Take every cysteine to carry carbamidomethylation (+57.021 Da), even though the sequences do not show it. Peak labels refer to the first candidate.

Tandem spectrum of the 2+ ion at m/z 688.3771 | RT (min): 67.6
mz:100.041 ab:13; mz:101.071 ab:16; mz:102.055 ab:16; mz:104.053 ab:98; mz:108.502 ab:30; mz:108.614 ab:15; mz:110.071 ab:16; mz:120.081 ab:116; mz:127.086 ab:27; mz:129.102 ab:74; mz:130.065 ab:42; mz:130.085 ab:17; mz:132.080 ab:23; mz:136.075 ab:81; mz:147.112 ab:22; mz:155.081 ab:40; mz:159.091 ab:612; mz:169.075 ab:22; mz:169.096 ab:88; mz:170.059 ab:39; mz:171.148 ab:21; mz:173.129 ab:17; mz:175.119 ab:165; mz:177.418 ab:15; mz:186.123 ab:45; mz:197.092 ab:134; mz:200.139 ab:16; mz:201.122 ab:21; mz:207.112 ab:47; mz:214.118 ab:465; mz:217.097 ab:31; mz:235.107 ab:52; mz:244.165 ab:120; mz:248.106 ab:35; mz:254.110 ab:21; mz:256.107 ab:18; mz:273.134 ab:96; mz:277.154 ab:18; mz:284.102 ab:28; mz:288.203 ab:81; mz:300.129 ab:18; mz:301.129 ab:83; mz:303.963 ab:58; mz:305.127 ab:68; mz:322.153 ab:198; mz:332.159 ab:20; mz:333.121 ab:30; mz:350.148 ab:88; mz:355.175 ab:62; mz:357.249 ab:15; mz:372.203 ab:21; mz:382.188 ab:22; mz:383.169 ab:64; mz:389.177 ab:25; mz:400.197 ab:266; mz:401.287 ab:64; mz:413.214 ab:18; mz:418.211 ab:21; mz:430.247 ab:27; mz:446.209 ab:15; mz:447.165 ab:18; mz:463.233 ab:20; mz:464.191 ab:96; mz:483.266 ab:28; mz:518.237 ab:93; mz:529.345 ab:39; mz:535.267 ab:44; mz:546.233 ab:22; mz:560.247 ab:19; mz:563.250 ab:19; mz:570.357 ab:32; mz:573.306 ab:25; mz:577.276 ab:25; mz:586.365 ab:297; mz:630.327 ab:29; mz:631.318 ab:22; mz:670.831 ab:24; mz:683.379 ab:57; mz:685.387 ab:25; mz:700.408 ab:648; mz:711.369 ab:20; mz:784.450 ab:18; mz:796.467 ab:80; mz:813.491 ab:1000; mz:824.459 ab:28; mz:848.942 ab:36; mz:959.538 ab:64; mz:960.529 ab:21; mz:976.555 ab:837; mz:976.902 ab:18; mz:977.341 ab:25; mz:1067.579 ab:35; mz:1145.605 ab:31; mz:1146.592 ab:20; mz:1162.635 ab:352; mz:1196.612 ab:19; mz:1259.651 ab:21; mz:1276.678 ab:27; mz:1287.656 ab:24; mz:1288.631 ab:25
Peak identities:
y1	175.12
y2	288.20
y3	401.29
y4	529.35
y5	586.37
y6	700.41
y7	813.49
y8	976.56
y9	1162.64
y10	1276.68
b2	214.12
b3	400.20
y6-NH3	683.38
y7-NH3	796.47
y8-NH3	959.54
y9-NH3	1145.61
y9-NH3++	573.31
y10-NH3	1259.65
y10-NH3++	630.33
b2-NH3	197.09
b3-H2O	382.19
b3-NH3	383.17
b4-NH3	546.23
a2	186.12
a3	372.20
internal-NW-CO	273.13
internal-YL	277.15
internal-NGQ	300.13
internal-NW	301.13
internal-WY-CO	322.15
internal-WY	350.15
internal-LNGQ	413.21
internal-WYL	463.23
internal-NWY	464.19
internal-NWYL	577.28
imm. Q	101.07
imm. Y	136.08
imm. W	159.09
Best match: VNWYLNGQLIR [99%]
PTMs: none
Calculated mass: 1374.7408 Da
Share of listed intensity explained: 75%
Cleavages seen: 10 of 10
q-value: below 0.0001
Measured neutral mass: 1374.740 Da
Order not shown by the fragments: none

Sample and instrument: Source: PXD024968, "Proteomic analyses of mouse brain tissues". The sample under study is from Mus musculus. Proteins were cut into peptides with trypsin. Tandem mass spectra were obtained on Q Exactive HF by means of HCD fragmentation.